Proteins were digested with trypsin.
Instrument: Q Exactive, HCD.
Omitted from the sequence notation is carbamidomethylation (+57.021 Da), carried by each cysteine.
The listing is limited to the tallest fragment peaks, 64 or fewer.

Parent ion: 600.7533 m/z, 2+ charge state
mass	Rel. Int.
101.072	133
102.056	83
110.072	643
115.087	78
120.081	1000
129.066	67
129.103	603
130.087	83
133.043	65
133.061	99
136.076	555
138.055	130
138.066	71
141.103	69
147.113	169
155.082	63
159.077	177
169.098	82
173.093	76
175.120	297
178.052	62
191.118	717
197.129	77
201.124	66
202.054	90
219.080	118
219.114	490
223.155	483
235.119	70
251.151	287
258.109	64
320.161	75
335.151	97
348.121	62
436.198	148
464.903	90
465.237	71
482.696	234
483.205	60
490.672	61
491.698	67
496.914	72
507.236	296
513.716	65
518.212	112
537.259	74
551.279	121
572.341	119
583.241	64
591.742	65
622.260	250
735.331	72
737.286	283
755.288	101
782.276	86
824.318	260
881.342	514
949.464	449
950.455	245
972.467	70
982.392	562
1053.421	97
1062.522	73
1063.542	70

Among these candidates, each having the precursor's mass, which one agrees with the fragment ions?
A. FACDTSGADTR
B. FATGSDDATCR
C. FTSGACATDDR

Candidate B, FATGSDDATCR.

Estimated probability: 0.99
Matched peaks: imm(F) = 120.081, imm(C(cam)) = 133.043, int. AT-H2O = 155.082, int. TG = 159.077, int. AT = 173.093, y1 = 175.120, a2 = 191.118, b2 = 219.114, b3 = 320.161, y2 = 335.151, y3 = 436.198, y9-H2O^2 = 482.696, y9^2 = 491.698, y4 = 507.236, y10-H2O^2 = 518.212, precursor-H2O^2 = 591.742, y5 = 622.260, y6 = 737.286, y7 = 824.318, y8 = 881.342, y9 = 982.392, y10 = 1053.421